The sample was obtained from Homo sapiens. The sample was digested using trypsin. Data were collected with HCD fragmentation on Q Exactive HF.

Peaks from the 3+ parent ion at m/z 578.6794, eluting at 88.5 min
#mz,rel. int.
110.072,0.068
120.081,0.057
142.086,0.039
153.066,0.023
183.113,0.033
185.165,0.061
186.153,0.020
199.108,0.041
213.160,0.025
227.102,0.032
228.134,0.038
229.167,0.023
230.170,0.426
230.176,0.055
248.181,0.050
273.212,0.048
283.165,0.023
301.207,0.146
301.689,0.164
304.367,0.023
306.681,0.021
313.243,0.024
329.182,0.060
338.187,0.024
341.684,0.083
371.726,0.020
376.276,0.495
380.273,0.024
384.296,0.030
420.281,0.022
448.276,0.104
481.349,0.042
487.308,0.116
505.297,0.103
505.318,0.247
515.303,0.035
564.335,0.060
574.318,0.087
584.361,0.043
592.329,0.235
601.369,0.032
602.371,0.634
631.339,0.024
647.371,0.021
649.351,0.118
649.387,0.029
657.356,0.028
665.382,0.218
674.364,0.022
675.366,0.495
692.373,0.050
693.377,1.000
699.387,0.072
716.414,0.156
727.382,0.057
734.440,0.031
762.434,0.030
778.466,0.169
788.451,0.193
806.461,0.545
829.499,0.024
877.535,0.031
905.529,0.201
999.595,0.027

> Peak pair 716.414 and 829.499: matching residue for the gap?
The match is leucine or isoleucine (L/I): gap 113.085, residue mass 113.084.

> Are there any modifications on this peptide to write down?
Yes. Mods: a TMT 6/10/11-plex tag on the N-terminus and a TMT 6/10/11-plex tag on K12.

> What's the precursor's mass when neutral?
First m/z − 1.00728, then × 3: 1733.016 Da.

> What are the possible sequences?
- (+229.16)-AFGSTIVINPEK(+229.16) | 0.99

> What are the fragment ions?
y1 (376.28), y2 (505.32), y3 (602.37), y3^2 (301.69), y4 (716.41), y5 (829.50), b1 (301.21), b2 (448.28), b3 (505.30), b4 (592.33), b5 (693.38), b6 (806.46), b7 (905.53), y2-H2O (487.31), y3-H2O (584.36), y4-NH3 (699.39), b4-H2O (574.32), b5-H2O (675.37), b6-H2O (788.45), a1 (273.21), a2 (420.28), a4 (564.34), a5 (665.38), a6 (778.47), a7 (877.54), IV-CO internal (185.17), PE-CO internal (199.11), IV internal (213.16), PE internal (227.10), IN internal (228.13), immonium F (120.08), intact tag (230.17)

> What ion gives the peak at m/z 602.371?
The signal at m/z 602.371 is annotated y3: the last 3 residues (PEK), charge 1+.

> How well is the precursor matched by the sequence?
The expected m/z is 578.6782, making the error +2.0 ppm.

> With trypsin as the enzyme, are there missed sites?
No, none.